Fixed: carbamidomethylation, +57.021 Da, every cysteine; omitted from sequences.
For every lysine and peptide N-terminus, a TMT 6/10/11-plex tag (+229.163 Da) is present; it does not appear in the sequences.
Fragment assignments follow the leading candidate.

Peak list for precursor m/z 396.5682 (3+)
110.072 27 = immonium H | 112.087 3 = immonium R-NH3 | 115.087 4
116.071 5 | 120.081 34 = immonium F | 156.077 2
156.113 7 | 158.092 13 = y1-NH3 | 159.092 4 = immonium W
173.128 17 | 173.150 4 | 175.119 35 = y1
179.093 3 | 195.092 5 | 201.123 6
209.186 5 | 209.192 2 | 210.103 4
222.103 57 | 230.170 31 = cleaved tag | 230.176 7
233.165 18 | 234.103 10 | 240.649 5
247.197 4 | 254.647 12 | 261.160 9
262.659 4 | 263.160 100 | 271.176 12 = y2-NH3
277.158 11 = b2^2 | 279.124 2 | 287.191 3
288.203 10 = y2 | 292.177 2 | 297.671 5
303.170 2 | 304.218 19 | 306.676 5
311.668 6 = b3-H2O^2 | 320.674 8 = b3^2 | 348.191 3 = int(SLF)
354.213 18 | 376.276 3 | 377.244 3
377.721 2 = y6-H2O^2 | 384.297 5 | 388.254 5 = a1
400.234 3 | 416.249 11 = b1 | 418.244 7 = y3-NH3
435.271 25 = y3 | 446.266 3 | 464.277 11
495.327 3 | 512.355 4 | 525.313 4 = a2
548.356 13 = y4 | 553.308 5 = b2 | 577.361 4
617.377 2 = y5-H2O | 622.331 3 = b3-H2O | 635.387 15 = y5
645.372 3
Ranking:
1. WHSLFLR | very high, 99%
PTMs: only the fixed ones | Elemental formula: C55[13C]4H87N14[15N]O11 | Calculated mass: 1186.6814 Da | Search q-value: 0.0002 | Protein: 3'-5' RNA helicase YTHDC2 (YTHDC2, Q9H6S0) | Protein positions: 1130-1136 | Taxon: Homo sapiens | Neutral mass: 1186.683 Da

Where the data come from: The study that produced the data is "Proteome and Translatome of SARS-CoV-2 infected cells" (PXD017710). Taxon: Homo sapiens. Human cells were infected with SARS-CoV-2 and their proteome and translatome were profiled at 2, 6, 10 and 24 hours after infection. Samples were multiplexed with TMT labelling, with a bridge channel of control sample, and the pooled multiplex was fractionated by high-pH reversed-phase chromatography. Digestion: trypsin. Instrument and fragmentation method: Q Exactive HF, HCD.